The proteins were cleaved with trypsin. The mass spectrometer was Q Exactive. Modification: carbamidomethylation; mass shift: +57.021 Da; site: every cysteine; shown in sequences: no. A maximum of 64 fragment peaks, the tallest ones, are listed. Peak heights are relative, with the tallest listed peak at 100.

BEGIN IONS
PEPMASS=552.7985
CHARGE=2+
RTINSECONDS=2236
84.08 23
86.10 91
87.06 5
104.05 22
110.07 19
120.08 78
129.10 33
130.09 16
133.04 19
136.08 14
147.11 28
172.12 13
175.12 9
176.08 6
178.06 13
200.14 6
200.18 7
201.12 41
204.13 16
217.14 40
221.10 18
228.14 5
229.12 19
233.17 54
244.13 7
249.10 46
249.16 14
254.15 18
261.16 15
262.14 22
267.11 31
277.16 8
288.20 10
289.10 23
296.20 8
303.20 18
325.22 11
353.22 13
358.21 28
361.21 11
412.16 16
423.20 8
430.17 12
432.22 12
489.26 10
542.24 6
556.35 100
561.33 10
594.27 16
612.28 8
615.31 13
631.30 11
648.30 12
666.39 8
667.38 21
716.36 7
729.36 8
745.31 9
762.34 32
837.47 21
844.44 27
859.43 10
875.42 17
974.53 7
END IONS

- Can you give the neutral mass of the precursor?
  1103.582 Da, where the mass equals 2 times (m/z − 1.00728).

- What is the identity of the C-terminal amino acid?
  It is lysine (K).

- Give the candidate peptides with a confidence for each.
  FLCQPGVVGK
Reliability: 0.99
Could also be: none in contention

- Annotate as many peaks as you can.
  84.08 is imm K-NH3, 86.10 is imm L/I, 120.08 is imm F, 129.10 is y1-H2O, 130.09 is y1-NH3, 133.04 is imm C(cam), 147.11 is y1, 204.13 is y2, 233.17 is a2, 254.15 is int PGV, 261.16 is b2, 303.20 is y3, 353.22 is int PGVV, 556.35 is y6, 667.38 is y7-NH3, 844.44 is y8
Likely co-fragmented peptide: DLLNTDEGAR (2+), giving 175.12 is y1, 229.12 is b2, 432.22 is y4, 648.30 is y6, 762.34 is y7, 875.42 is y8